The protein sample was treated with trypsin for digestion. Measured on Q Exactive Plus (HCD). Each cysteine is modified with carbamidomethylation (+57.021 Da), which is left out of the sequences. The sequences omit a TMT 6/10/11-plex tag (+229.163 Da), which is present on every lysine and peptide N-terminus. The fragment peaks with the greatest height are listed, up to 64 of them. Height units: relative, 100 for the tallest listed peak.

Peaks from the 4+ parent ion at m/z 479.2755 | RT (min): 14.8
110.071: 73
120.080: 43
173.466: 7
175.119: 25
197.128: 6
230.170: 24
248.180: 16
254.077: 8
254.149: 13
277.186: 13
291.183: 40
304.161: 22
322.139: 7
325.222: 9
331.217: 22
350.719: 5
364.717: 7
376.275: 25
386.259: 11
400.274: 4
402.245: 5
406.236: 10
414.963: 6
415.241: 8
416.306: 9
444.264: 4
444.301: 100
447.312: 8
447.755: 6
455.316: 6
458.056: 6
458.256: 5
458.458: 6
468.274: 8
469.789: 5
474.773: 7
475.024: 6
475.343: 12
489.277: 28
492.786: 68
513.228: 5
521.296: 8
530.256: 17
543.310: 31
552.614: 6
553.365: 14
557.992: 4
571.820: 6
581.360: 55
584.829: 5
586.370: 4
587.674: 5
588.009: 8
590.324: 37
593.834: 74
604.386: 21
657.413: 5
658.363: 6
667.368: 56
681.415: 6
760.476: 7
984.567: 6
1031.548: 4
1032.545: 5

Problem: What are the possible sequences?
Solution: TLHFTTPKPEER (high)

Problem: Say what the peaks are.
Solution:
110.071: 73 Imm-H
120.080: 43 Imm-F
173.466: 7 ?
175.119: 25 y1
197.128: 6 ?
230.170: 24 cleaved tag
248.180: 16 ?
254.077: 8 ?
254.149: 13 ?
277.186: 13 ?
291.183: 40 b3++
304.161: 22 y2
322.139: 7 ?
325.222: 9 ?
331.217: 22 b1
350.719: 5 ?
364.717: 7 b4++
376.275: 25 ?
386.259: 11 ?
400.274: 4 ?
402.245: 5 ?
406.236: 10 b5-H2O++
414.963: 6 ?
415.241: 8 b5++
416.306: 9 a2
444.264: 4 y5++
444.301: 100 b2
447.312: 8 ?
447.755: 6 ?
455.316: 6 internal PK
458.056: 6 ?
458.256: 5 ?
458.458: 6 ?
468.274: 8 ?
469.789: 5 ?
474.773: 7 parent-H2O++++
475.024: 6 parent-NH3++++
475.343: 12 ?
489.277: 28 ?
492.786: 68 y6++
513.228: 5 y4-NH3
521.296: 8 ?
530.256: 17 y4
543.310: 31 y7++
552.614: 6 ?
553.365: 14 a3
557.992: 4 ?
571.820: 6 ?
581.360: 55 b3
584.829: 5 y8-H2O++
586.370: 4 ?
587.674: 5 ?
588.009: 8 ?
590.324: 37 ?
593.834: 74 y8++
604.386: 21 ?
657.413: 5 internal TTPK
658.363: 6 y9-H2O++
667.368: 56 y9++
681.415: 6 internal PKPE
760.476: 7 ?
984.567: 6 y6
1031.548: 4 ?
1032.545: 5 ?